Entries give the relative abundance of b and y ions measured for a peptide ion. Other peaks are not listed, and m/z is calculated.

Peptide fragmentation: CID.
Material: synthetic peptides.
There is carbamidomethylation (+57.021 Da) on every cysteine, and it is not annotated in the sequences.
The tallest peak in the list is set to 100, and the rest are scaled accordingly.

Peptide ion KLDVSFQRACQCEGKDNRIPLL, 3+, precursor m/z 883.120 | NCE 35
<pre>
272.160 (1) [b5(2+)],
342.239 (8) [y3],
357.213 (10) [b3],
363.237 (1) [y6(2+)],
455.323 (3) [y4],
456.282 (5) [b4],
484.798 (4) [y8(2+)],
513.309 (4) [y9(2+)],
523.293 (1) [b9(2+)],
543.314 (2) [b5],
577.830 (3) [y10(2+)],
603.308 (3) [b10(2+)],
611.424 (3) [y5],
657.845 (5) [y11(2+)],
667.338 (7) [b11(2+)],
690.382 (3) [b6],
725.467 (91) [y6],
747.353 (5) [b12(2+)],
801.890 (21) [y13(2+)],
811.874 (19) [b13(2+)],
818.441 (13) [b7],
837.409 (5) [y14(2+)],
840.385 (85) [b14(2+)],
840.494 (85) [y7],
904.433 (18) [b15(2+)],
915.459 (11) [y15(2+)],
961.946 (80) [b16(2+)],
968.589 (7) [y8],
974.542 (5) [b8],
979.488 (9) [y16(2+)],
1025.610 (23) [y9],
1045.579 (6) [b9],
1053.023 (30) [y17(2+)],
1096.539 (100) [y18(2+)],
1097.018 (100) [b18(2+)],
1146.073 (95) [y19(2+)],
1153.560 (50) [b19(2+)],
1154.653 (16) [y10],
1203.586 (96) [y20(2+)],
1205.609 (5) [b10],
1258.628 (1) [b21(2+)],
1260.128 (57) [y21(2+)],
1314.683 (4) [y11],
1333.668 (4) [b11],
1442.742 (2) [y12],
1493.699 (1) [b12],
1602.773 (1) [y13],
1622.741 (2) [b13],
1673.810 (1) [y14],
1679.763 (1) [b14],
1922.885 (1) [b16]
</pre>

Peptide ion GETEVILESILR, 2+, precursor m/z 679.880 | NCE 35
<pre>
288.119 (29) [b3],
288.203 (29) [y2],
365.727 (2) [y6(2+)],
401.287 (58) [y3],
417.162 (12) [b4],
422.269 (4) [y7(2+)],
488.319 (83) [y4],
516.230 (39) [b5],
536.324 (8) [y9(2+)],
586.848 (25) [y10(2+)],
617.362 (100) [y5],
629.314 (50) [b6],
651.369 (50) [y11(2+)],
730.446 (56) [y6],
742.398 (39) [b7],
843.530 (77) [y7],
871.441 (67) [b8],
942.598 (22) [y8],
958.473 (49) [b9],
1071.557 (35) [b10],
1071.641 (35) [y9],
1172.688 (4) [y10],
1184.641 (19) [b11]
</pre>

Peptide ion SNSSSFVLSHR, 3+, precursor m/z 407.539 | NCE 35
<pre>
175.119 (1) [y1],
200.109 (1) [y3(2+)],
202.082 (11) [b2],
256.651 (4) [y4(2+)],
289.114 (2) [b3],
306.185 (1) [y5(2+)],
312.178 (1) [y2],
376.146 (1) [b4],
379.719 (3) [y6(2+)],
399.210 (5) [y3],
423.235 (18) [y7(2+)],
466.751 (14) [y8(2+)],
510.267 (100) [y9(2+)],
512.294 (6) [y4],
523.749 (1) [b10(2+)],
567.289 (6) [y10(2+)],
610.247 (1) [b6],
611.362 (1) [y5],
709.315 (1) [b7],
758.431 (1) [y6],
822.399 (1) [b8],
845.463 (1) [y7],
909.431 (1) [b9]
</pre>

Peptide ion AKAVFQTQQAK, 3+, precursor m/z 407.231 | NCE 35
<pre>
147.113 (6) [y1],
200.139 (16) [b2],
218.150 (5) [y2],
237.637 (2) [y4(2+)],
259.160 (7) [b5(2+)],
271.176 (2) [b3],
288.161 (9) [y5(2+)],
323.190 (51) [b6(2+)],
346.208 (12) [y3],
352.190 (9) [y6(2+)],
370.245 (21) [b4],
373.713 (12) [b7(2+)],
425.725 (22) [y7(2+)],
437.743 (7) [b8(2+)],
474.267 (22) [y4],
475.259 (8) [y8(2+)],
501.772 (100) [b9(2+)],
510.777 (10) [y9(2+)],
517.313 (12) [b5],
537.291 (13) [b10(2+)],
575.315 (48) [y5],
645.372 (5) [b6],
703.373 (3) [y6],
746.420 (1) [b7],
874.478 (1) [b8]
</pre>

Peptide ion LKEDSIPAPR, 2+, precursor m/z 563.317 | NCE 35
<pre>
175.119 (3) [y1],
242.186 (16) [b2],
272.172 (4) [y2],
277.176 (1) [y5(2+)],
287.148 (1) [b5(2+)],
343.209 (3) [y3],
343.690 (3) [b6(2+)],
371.229 (10) [b3],
378.206 (1) [y7(2+)],
392.216 (1) [b7(2+)],
440.262 (100) [y4],
476.261 (1) [b9(2+)],
486.256 (18) [b4],
506.775 (34) [y9(2+)],
573.288 (5) [b5],
640.378 (35) [y6],
686.372 (39) [b6],
755.405 (30) [y7],
783.425 (2) [b7],
854.462 (4) [b8],
884.447 (98) [y8],
951.515 (2) [b9],
1012.542 (1) [y9]
</pre>

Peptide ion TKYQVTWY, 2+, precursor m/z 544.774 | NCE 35
<pre>
182.081 (27) [y1],
230.150 (34) [b2],
261.140 (1) [b4(2+)],
361.198 (1) [b6(2+)],
368.160 (46) [y2],
393.213 (8) [b3],
454.237 (21) [b7(2+)],
469.208 (67) [y3],
494.250 (1) [y7(2+)],
521.272 (42) [b4],
568.277 (34) [y4],
620.340 (100) [b5],
696.335 (6) [y5],
721.388 (49) [b6],
859.398 (72) [y6],
907.467 (72) [b7],
987.493 (1) [y7]
</pre>

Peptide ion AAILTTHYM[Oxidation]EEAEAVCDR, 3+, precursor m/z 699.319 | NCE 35
<pre>
256.166 (3) [b3],
275.126 (1) [y4(2+)],
290.146 (4) [y2],
310.645 (1) [y5(2+)],
369.250 (3) [b4],
375.166 (2) [y6(2+)],
410.685 (3) [y7(2+)],
450.177 (49) [y3],
470.297 (2) [b5],
475.206 (1) [y8(2+)],
509.755 (4) [b9(2+)],
539.727 (2) [y9(2+)],
549.245 (61) [y4],
571.345 (2) [b6],
613.245 (3) [y10(2+)],
620.282 (52) [y5],
638.798 (43) [b11(2+)],
674.316 (69) [b12(2+)],
708.404 (2) [b7],
738.837 (79) [b13(2+)],
749.325 (33) [y6],
763.306 (4) [y12(2+)],
774.356 (100) [b14(2+)],
813.830 (13) [y13(2+)],
820.362 (20) [y7],
823.890 (46) [b15(2+)],
864.354 (32) [y14(2+)],
871.467 (3) [b8],
903.906 (4) [b16(2+)],
920.896 (42) [y15(2+)],
949.404 (3) [y8],
961.419 (4) [b17(2+)],
977.438 (19) [y16(2+)],
1012.956 (3) [y17(2+)],
1018.503 (7) [b9],
1078.447 (4) [y9],
1147.545 (4) [b10],
1225.482 (1) [y10],
1276.588 (7) [b11],
1347.625 (3) [b12],
1388.546 (1) [y11],
1476.667 (1) [b13],
1547.705 (1) [b14]
</pre>

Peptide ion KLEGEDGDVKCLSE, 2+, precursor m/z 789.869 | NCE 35
<pre>
235.092 (2) [y2],
242.186 (2) [b2],
348.177 (2) [y3],
365.174 (1) [b7(2+)],
371.229 (10) [b3],
428.250 (2) [b4],
454.213 (1) [y8(2+)],
472.222 (3) [b9(2+)],
508.207 (15) [y4],
536.269 (1) [b10(2+)],
557.293 (14) [b5],
576.248 (1) [y10(2+)],
604.759 (1) [y11(2+)],
616.285 (22) [b11(2+)],
636.302 (37) [y5],
669.280 (1) [y12(2+)],
672.320 (100) [b6],
672.827 (100) [b12(2+)],
716.343 (47) [b13(2+)],
725.822 (14) [y13(2+)],
729.341 (3) [b7],
735.371 (64) [y6],
844.368 (75) [b8],
850.398 (3) [y7],
907.419 (44) [y8],
943.437 (67) [b9],
1022.446 (16) [y9],
1071.532 (53) [b10],
1151.489 (3) [y10],
1208.510 (26) [y11],
1231.562 (4) [b11],
1337.553 (14) [y12],
1344.646 (5) [b12],
1431.678 (1) [b13],
1450.637 (12) [y13]
</pre>